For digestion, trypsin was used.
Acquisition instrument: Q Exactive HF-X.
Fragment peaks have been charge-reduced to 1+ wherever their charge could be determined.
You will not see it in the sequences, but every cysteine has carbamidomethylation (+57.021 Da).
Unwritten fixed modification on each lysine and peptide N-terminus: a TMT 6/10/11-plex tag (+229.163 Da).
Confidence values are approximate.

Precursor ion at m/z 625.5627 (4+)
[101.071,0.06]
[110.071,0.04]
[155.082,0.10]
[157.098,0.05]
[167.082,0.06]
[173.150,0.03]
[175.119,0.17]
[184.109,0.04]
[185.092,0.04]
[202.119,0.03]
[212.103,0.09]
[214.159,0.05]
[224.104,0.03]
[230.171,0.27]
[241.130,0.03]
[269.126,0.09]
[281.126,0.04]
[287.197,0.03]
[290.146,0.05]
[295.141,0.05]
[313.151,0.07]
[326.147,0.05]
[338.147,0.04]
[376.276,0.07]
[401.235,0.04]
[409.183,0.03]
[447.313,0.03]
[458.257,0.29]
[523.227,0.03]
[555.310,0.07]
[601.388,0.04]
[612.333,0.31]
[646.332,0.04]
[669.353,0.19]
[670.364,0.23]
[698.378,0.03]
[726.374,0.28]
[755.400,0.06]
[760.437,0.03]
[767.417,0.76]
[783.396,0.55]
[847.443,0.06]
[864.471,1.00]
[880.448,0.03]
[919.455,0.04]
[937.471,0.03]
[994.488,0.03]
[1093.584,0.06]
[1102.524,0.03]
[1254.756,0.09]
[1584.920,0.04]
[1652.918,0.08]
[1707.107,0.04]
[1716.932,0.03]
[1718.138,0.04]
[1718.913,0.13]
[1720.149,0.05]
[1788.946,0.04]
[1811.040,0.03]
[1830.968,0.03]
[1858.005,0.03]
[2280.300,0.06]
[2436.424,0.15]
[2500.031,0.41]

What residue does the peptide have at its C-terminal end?
Arginine (R).

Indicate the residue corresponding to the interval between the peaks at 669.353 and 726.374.
The observed gap, 57.021, agrees with the residue mass of glycine (G), 57.021.

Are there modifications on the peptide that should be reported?
Negative.

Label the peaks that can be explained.
imm(Q)	101.071
int. GP	155.082
int. PS-CO	157.098
int. PS-H2O	167.082
y1+	175.119
int. PS	185.092
int. GGP	212.103
intact tag	230.171
int. GGGP	269.126
int. PSQ-H2O	295.141
int. PSQ	313.151
int. PGGGG	326.147
b3+	401.235
b4+	458.257
b5+	555.310
b6+	612.333
b7+	669.353
y8+	670.364
a8+	698.378
b8+	726.374
a9+	755.400
y9+	767.417
b9+	783.396
y10-NH3+	847.443
y10+	864.471
b10+	880.448
b11-H2O+	919.455
b11+	937.471
b12+	994.488

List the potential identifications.
#1 GGGGPGGGGPGGGSAGGPSQPPGGGGPGIR (very high, 99%)

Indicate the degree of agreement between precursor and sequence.
m/z (calc) = 625.5626; error = +0.1 ppm.

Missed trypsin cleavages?
No missed sites.